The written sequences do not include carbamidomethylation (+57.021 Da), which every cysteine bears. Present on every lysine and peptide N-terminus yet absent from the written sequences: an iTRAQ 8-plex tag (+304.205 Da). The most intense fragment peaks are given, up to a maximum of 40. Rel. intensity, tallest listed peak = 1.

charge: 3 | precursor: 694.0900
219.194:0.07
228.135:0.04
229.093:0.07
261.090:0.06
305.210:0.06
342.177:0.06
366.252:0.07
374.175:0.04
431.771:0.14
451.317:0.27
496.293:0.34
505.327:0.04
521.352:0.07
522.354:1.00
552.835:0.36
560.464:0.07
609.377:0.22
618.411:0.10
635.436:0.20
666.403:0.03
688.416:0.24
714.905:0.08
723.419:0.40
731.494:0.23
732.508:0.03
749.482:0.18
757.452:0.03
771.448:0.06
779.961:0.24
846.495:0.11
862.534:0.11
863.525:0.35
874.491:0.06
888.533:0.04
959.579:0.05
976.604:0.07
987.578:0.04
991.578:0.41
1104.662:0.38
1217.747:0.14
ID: TVLIMELINNIAK
Confidence in the match: 0.99
Alternative assignments: none in contention
Molecular formula: C80[13C]14H166N22[15N]2O25S
Monoisotopic mass: 2079.2587 Da
Error: -5.1 ppm
Intensity explained: 74%
Backbone bonds with an ion: 11 of 12
Protein match: ATP synthase subunit beta, chloroplastic (atpB, A0T0D2)
Taxon: Phaeodactylum tricornutum
Residues the ladder does not order: T1-V2
Peak identities:
m/z 228.135: IN internal
m/z 229.093: NN internal
m/z 261.090: ME internal
m/z 305.210: intact tag
m/z 342.177: INN internal
m/z 374.175: IME internal
m/z 451.317: y1
m/z 505.327: b2
m/z 522.354: y2
m/z 618.411: b3
m/z 635.436: y3
m/z 688.416: precursor-NH3+++
m/z 723.419: y10-NH3++
m/z 731.494: b4
m/z 749.482: y4
m/z 779.961: y11-NH3++
m/z 846.495: y5-NH3
m/z 862.534: b5
m/z 863.525: y5
m/z 959.579: y6-NH3
m/z 976.604: y6
m/z 991.578: b6
m/z 1104.662: b7
m/z 1217.747: b8

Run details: Sample species: Phaeodactylum tricornutum. Conditions of this sample: material: cells. The peptides result from digestion with trypsin. MS used: LTQ Orbitrap Velos.